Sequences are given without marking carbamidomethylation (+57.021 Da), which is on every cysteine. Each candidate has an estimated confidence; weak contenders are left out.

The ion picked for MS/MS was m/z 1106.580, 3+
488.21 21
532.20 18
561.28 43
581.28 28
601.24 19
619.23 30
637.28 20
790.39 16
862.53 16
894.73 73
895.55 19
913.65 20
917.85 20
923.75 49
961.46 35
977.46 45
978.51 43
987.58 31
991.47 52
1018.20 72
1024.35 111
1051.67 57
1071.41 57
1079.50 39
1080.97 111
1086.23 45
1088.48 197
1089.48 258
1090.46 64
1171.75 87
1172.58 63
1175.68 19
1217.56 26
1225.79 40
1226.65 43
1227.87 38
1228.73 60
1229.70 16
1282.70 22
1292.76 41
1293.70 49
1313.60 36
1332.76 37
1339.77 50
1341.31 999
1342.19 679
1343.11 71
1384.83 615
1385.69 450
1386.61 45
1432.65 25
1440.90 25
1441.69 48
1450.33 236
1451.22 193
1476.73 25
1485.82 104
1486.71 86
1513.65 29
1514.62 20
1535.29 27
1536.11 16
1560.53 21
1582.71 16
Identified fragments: 561.28 is y5, 619.23 is b6-H2O, 637.28 is b6, 913.65 is y17++, 1024.35 is y28+++, 1089.48 is b10, 1090.46 is b10 isotope, 1171.75 is y21++, 1217.56 is b11, 1226.65 is y11, 1292.76 is y23++, 1313.60 is y12, 1341.31 is y24++, 1384.83 is y25++, 1450.33 is y26++, 1485.82 is y27++, 1535.29 is y28++
Ranked matches:
* FTVAMSPELIQQFLQATVSGLHETQPPSVR(+6.02) 99%
Share of listed intensity explained: 46%; Backbone bonds with an ion: 13 of 29; Source protein: Importin-9 (IPO9, Q96P70); Species: Homo sapiens; Residues whose order the peaks leave open: F1-T2, E8-L9, Q12-F13, L14-V18, G20-Q25, P26-R30

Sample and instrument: The sample comes from Homo sapiens. Experimental condition: strain: 293T; material: cell lysate; extract: streptavidin affinity purification. Enzyme: trypsin. Spectra were acquired on LTQ Orbitrap Velos. Fragment m/z values are accurate only to about 0.5.